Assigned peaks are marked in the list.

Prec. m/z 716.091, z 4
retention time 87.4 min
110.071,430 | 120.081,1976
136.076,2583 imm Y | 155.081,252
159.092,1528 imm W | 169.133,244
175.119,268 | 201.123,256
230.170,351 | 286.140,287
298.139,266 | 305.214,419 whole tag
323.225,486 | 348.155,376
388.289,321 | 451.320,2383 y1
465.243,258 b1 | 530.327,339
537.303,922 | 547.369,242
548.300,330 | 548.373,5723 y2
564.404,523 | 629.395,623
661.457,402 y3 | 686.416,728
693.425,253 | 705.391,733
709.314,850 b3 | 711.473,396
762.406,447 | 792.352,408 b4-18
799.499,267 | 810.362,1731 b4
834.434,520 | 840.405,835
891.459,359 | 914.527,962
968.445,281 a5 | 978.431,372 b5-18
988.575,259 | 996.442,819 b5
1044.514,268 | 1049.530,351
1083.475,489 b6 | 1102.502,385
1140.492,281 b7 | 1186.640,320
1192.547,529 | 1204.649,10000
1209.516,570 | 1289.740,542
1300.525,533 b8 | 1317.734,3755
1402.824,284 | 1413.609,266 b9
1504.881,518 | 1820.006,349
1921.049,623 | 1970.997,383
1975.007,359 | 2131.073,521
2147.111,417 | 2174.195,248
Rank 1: (tmtpro)-C(cam)EDTWSGC(cam)IMGDTGYYLPK(tmtpro)
Chance of being right: 0.99
PTMs: a TMTpro tag on the N-terminus, carbamidomethylation on C1, carbamidomethylation on C8 and a TMTpro tag on K19
Theoretical neutral mass: 2860.3367 Da
Bonds covered: 11 of 18
Measured neutral mass: 2860.335 Da
Stretches of unproven order: E2-D3, M10-Y16

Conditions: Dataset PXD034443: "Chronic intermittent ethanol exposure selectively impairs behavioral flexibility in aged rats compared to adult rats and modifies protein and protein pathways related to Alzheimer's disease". Species of origin: Rattus norvegicus. Sample conditions: material: hippocampus; time: young adult (8 weeks old at start); tmt mix: ethanol gavage and water gavage rats; fraction: 24. Proteins were digested with trypsin. Spectrometer: Q Exactive HF.